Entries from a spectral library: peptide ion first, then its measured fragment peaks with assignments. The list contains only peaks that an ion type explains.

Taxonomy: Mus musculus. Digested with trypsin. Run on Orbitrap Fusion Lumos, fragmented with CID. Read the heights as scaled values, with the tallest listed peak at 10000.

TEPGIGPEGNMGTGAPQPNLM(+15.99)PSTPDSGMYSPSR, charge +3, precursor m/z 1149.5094
(1918.889 893) = b20+
(1852.822 271) = y17+
(1805.808 284) = b19+
(1594.712 6870) = b17+
(1576.705 626) = b17-H2O+
(1528.640 1008) = y14+
(1475.141 1866) = y29++
(1446.639 191) = y28++
(1381.601 6396) = y13+
(1369.602 6343) = b15+
(1363.583 207) = y13-H2O+
(1351.590 974) = b15-H2O+
(1333.584 388) = y26++
(1305.078 183) = y25++
(1298.568 580) = b14+
(1285.560 204) = y12+ iso1
(1284.556 183) = y12+
(1248.049 635) = y24++
(1241.543 922) = b13+
(1197.519 938) = y11+
(1182.531 1042) = y23++
(1128.176 178) = prec-CH4SO+++
(1103.496 1317) = y21++
(1096.470 4963) = y10+
(1083.477 854) = b11+
(1074.985 869) = y20++
(1039.466 9429) = y19++
(1030.953 416) = y19-NH3++
(952.434 526) = b10+
(926.911 10000) = y17++
(917.902 363) = y17-H2O++
(884.391 574) = y8+
(821.365 335) = y15++
(797.360 254) = y7+
(764.822 1300) = y14++
(740.337 188) = y6+
(697.332 602) = int. PQPNLM(+15.99)
(691.305 4688) = y13++
(682.300 177) = y13-H2O++
(609.299 403) = y5+
(498.254 201) = b5+
(472.221 297) = int. PNLM(+15.99)
(446.234 471) = y4+
Match probability: 0.99

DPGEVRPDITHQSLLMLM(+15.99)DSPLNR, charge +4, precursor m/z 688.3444
(1126.535 1030) = b20++
(1117.530 228) = b20-H2O++
(1083.022 500) = b19++
(1025.507 837) = b18++
(961.477 395) = y8+
(951.989 6162) = b17++
(943.467 289) = y8-H2O+
(895.447 10000) = b16++
(866.400 152) = b8+
(859.754 569) = b23+++ iso1
(859.419 239) = b23+++
(848.391 2603) = y7+
(829.927 4131) = b15++
(821.408 317) = b22+++
(784.743 117) = y20+++
(783.710 141) = b21+++
(773.386 466) = b14++
(764.376 144) = b14-H2O++
(722.349 2529) = b19+++
(701.357 6289) = y6+
(683.347 837) = y6-H2O+
(673.331 124) = b12++
(672.595 963) = prec-CH4SO++++ iso1
(672.345 818) = prec-CH4SO++++
(659.839 614) = y23++++ iso1
(659.588 663) = y23++++
(634.996 2463) = b17+++
(597.302 875) = b16+++
(586.330 2063) = y5+
(568.320 166) = y5-H2O+
(553.955 385) = b15+++ iso1
(553.621 339) = b15+++
(546.762 507) = y9++
(537.756 190) = y9-H2O++
(507.194 110) = int. MLM(+15.99)D
(499.298 5269) = y4+
(481.241 2281) = y8++
(472.236 600) = y8-H2O++
(463.185 132) = int. LM(+15.99)DS
(424.699 1316) = y7++
(415.694 445) = y7-H2O++
(402.246 213) = y3+
(376.154 162) = int. LM(+15.99)D
(342.177 119) = y6-H2O++
(293.668 265) = y5++
(289.161 375) = y2+
(263.069 164) = int. M(+15.99)D
(250.152 336) = y4++
Match probability: 0.99

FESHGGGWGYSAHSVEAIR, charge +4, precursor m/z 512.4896
(915.375 892) = b9+
(858.351 1017) = b8+
(773.872 568) = y15++
(716.851 470) = y13++
(674.380 847) = y6+
(672.272 919) = b7+
(633.961 2554) = y18+++
(595.301 10000) = y11++
(590.947 9165) = y17+++
(587.352 312) = y5+
(586.297 1520) = y11-H2O++
(566.790 2708) = y10++
(561.935 348) = y16+++
(557.786 734) = y10-H2O++
(539.721 448) = b10++
(501.207 321) = b4+
(488.282 842) = y4+
(487.535 408) = b14+++
(485.259 4983) = y9++
(476.252 1169) = y9-H2O++
(458.189 811) = b9++
(441.743 828) = y8++
(432.737 291) = y8-H2O++
(429.679 1930) = b8++
(406.224 690) = y7++
(397.203 436) = y11+++
(378.196 283) = y10+++
(288.203 287) = y2+
(277.118 1089) = b2+
(249.123 1306) = a2+
Match probability: 0.99

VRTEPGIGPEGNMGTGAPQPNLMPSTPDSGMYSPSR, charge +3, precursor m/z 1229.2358
(1849.882 1444) = b19+
(1836.822 864) = y17+
(1664.756 352) = b33++ iso1
(1664.254 130) = b33++
(1655.749 118) = b33-NH3++
(1624.772 2576) = b17+
(1620.739 167) = b32++
(1607.755 137) = b17-NH3+
(1606.766 112) = b17-H2O+
(1600.722 704) = y32++
(1553.726 222) = b16+
(1512.642 1696) = y14+
(1496.711 338) = b15+
(1467.145 591) = y29++
(1438.641 115) = y28++
(1401.661 155) = b28++
(1395.669 153) = b14+
(1381.602 10000) = y13+
(1363.591 188) = y13-H2O+
(1338.645 419) = b13+
(1295.621 502) = b26++
(1286.612 294) = b26-H2O++
(1284.549 292) = y12+
(1207.602 196) = b12+
(1197.517 427) = y11+
(1174.536 228) = y23++
(1153.054 4922) = b23++
(1144.049 1171) = b23-H2O++
(1096.472 2225) = y10+
(1095.502 267) = y21++
(1087.534 1420) = b22++
(1078.527 347) = b22-H2O++
(1066.989 199) = y20++
(1036.539 213) = b10+
(1031.471 2017) = y19++
(1030.993 194) = b21++
(1022.966 164) = y19-NH3++
(925.444 628) = b19++
(918.914 1494) = y17++
(916.438 151) = b19-H2O++
(884.391 651) = y8+
(812.889 363) = b17++
(810.445 190) = b8+
(803.885 116) = b17-H2O++
(797.360 112) = y7+
(756.825 107) = y14++
(753.423 515) = b7+
(725.429 152) = a7+
(691.304 412) = y13++
(681.338 199) = int. PQPNLM
(609.299 115) = y5+
(486.266 277) = b4+
(446.234 151) = y4+
Match probability: 0.99